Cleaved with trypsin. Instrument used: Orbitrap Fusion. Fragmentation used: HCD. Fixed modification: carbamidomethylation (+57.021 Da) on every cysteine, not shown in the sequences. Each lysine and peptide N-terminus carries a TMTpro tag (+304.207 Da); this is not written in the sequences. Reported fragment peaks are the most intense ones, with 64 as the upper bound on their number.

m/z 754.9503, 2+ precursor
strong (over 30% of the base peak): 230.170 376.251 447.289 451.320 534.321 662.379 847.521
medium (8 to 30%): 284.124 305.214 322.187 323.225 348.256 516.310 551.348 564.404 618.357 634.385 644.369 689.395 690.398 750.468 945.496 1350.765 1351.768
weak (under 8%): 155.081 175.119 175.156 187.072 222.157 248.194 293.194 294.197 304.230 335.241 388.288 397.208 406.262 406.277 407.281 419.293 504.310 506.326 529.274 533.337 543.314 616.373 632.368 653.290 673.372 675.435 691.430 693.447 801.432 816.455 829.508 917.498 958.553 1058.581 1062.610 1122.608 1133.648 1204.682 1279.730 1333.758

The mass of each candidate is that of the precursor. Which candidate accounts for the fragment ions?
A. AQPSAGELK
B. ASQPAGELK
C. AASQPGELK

Option C: AASQPGELK.

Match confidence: firm, 99%
What each peak is: 847.521: y5, 376.251: b1, 451.320: y1, 662.379: b4, 534.321: b3, 447.289: b2, 305.214: intact tag, 564.404: y2, 348.256: a1, 634.385: a4, 644.369: b4-H2O, 945.496: b7, 284.124: internal PGE, 516.310: b3-H2O, 750.468: y4, 506.326: a3, 1133.648: y8, 397.208: internal PGEL, 958.553: y6-NH3, 1058.581: b8, 816.455: b6, 693.447: y3, 829.508: y5-H2O, 1062.610: y7, 419.293: a2, 187.072: internal GE, 675.435: y3-H2O, 917.498: a7, 155.081: internal PG